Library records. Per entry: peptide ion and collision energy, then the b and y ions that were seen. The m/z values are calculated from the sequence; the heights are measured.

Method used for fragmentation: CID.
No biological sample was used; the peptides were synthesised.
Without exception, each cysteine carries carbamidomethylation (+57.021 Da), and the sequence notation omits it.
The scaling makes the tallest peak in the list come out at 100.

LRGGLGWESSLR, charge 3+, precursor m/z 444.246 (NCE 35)
```text
{"mz": 435.235, "i": 100} b8²⁺
{"mz": 462.267, "i": 87} y4
{"mz": 370.714, "i": 61} b7²⁺
{"mz": 591.310, "i": 36} y5
{"mz": 478.751, "i": 29} b9²⁺
{"mz": 375.235, "i": 23} y3
{"mz": 554.341, "i": 18} b6
{"mz": 740.420, "i": 13} b7
{"mz": 389.198, "i": 12} y6²⁺
{"mz": 327.214, "i": 9} b3
{"mz": 497.319, "i": 8} b5
{"mz": 175.119, "i": 6} y1
{"mz": 296.158, "i": 6} y5²⁺
{"mz": 288.203, "i": 6} y2
{"mz": 277.674, "i": 5} b6²⁺
{"mz": 417.709, "i": 4} y7²⁺
{"mz": 522.267, "i": 4} b10²⁺
{"mz": 270.192, "i": 3} b2
{"mz": 531.272, "i": 1} y10²⁺
{"mz": 578.809, "i": 1} b11²⁺
{"mz": 231.637, "i": 1} y4²⁺
{"mz": 384.235, "i": 1} b4
{"mz": 188.121, "i": 1} y3²⁺
{"mz": 869.463, "i": 1} b8
{"mz": 249.163, "i": 1} b5²⁺
{"mz": 777.389, "i": 1} y6
{"mz": 1043.527, "i": 1} b10
{"mz": 834.410, "i": 1} y7
{"mz": 164.111, "i": 1} b3²⁺
{"mz": 956.495, "i": 1} b9
```

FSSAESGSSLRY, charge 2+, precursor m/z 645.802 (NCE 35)
```text
{"mz": 769.384, "i": 100} y7
{"mz": 898.427, "i": 69} y8
{"mz": 555.265, "i": 56} b11²⁺
{"mz": 682.352, "i": 54} y6
{"mz": 1056.496, "i": 27} y10
{"mz": 538.298, "i": 24} y4
{"mz": 338.182, "i": 20} y2
{"mz": 625.330, "i": 18} y5
{"mz": 451.266, "i": 17} y3
{"mz": 969.464, "i": 16} y9
{"mz": 522.219, "i": 16} b5
{"mz": 572.267, "i": 11} y11²⁺
{"mz": 528.751, "i": 11} y10²⁺
{"mz": 609.251, "i": 9} b6
{"mz": 235.108, "i": 9} b2
{"mz": 393.177, "i": 8} b4
{"mz": 1143.528, "i": 5} y11
{"mz": 953.421, "i": 4} b10
{"mz": 753.305, "i": 3} b8
{"mz": 1109.522, "i": 3} b11
{"mz": 322.140, "i": 2} b3
{"mz": 449.717, "i": 2} y8²⁺
{"mz": 666.273, "i": 2} b7
{"mz": 485.235, "i": 2} y9²⁺
{"mz": 840.337, "i": 1} b9
{"mz": 385.196, "i": 1} y7²⁺
{"mz": 182.081, "i": 1} y1
```

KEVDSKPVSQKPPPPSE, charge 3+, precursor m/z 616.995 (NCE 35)
```text
{"mz": 860.941, "i": 100} y16²⁺
{"mz": 796.420, "i": 52} y15²⁺
{"mz": 689.372, "i": 41} y13²⁺
{"mz": 851.462, "i": 31} b16²⁺
{"mz": 581.809, "i": 20} y11²⁺
{"mz": 472.240, "i": 14} b4
{"mz": 966.489, "i": 14} y9
{"mz": 1162.610, "i": 13} y11
{"mz": 746.886, "i": 13} y14²⁺
{"mz": 429.198, "i": 12} y4
{"mz": 759.420, "i": 12} b14²⁺
{"mz": 623.304, "i": 12} y6
{"mz": 687.367, "i": 10} b6
{"mz": 751.398, "i": 8} y7
{"mz": 533.282, "i": 8} y10²⁺
{"mz": 332.145, "i": 7} y3
{"mz": 559.272, "i": 7} b5
{"mz": 442.248, "i": 5} b8²⁺
{"mz": 710.893, "i": 5} b13²⁺
{"mz": 526.251, "i": 5} y5
{"mz": 1098.579, "i": 5} b10
{"mz": 662.367, "i": 4} b12²⁺
{"mz": 357.213, "i": 3} b3
{"mz": 883.488, "i": 3} b8
{"mz": 549.793, "i": 3} b10²⁺
{"mz": 258.145, "i": 2} b2
{"mz": 879.457, "i": 2} y8
{"mz": 970.520, "i": 2} b9
{"mz": 1065.557, "i": 2} y10
{"mz": 807.946, "i": 2} b15²⁺
{"mz": 483.748, "i": 2} y9²⁺
{"mz": 485.764, "i": 1} b9²⁺
{"mz": 235.092, "i": 1} y2
{"mz": 392.714, "i": 1} b7²⁺
{"mz": 344.187, "i": 1} b6²⁺
{"mz": 645.856, "i": 1} y12²⁺
{"mz": 784.420, "i": 1} b7
{"mz": 376.203, "i": 1} y7²⁺
{"mz": 1323.727, "i": 1} b12
{"mz": 1290.705, "i": 1} y12
{"mz": 1226.674, "i": 1} b11
{"mz": 280.140, "i": 1} b5²⁺
{"mz": 179.110, "i": 1} b3²⁺
{"mz": 440.232, "i": 1} y8²⁺
{"mz": 1492.764, "i": 1} y14
{"mz": 1377.737, "i": 1} y13
```